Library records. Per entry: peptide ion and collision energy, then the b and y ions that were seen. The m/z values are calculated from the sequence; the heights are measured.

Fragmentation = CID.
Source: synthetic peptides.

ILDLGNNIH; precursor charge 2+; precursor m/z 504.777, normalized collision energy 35
156.08 3 y1+
227.18 24 b2+
249.13 1 y4++
269.16 2 y2+
342.20 29 b3+
383.20 4 y3+
391.69 4 y7++
448.24 6 y8++
455.29 12 b4+
497.25 4 y4+
512.31 2 b5+
554.27 50 y5+
626.35 2 b6+
667.35 21 y6+
740.39 1 b7+
782.38 100 y7+
853.48 3 b8+
895.46 7 y8+

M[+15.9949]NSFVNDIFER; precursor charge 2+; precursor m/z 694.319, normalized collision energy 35
262.09 7 b2+
304.16 5 y2+
340.17 2 y5++
349.12 4 b3+
397.20 3 y6++
446.73 6 y7++
451.23 18 y3+
496.19 7 b4+
520.26 10 y8++
563.78 38 y9++
564.31 37 y4+
595.25 24 b5+
620.80 100 y10++
679.34 25 y5+
709.30 5 b6+
793.38 30 y6+
824.32 7 b7+
892.45 29 y7+
937.41 5 b8+
1039.52 19 y8+
1084.48 4 b9+
1126.55 19 y9+
1213.52 2 b10+
1240.60 7 y10+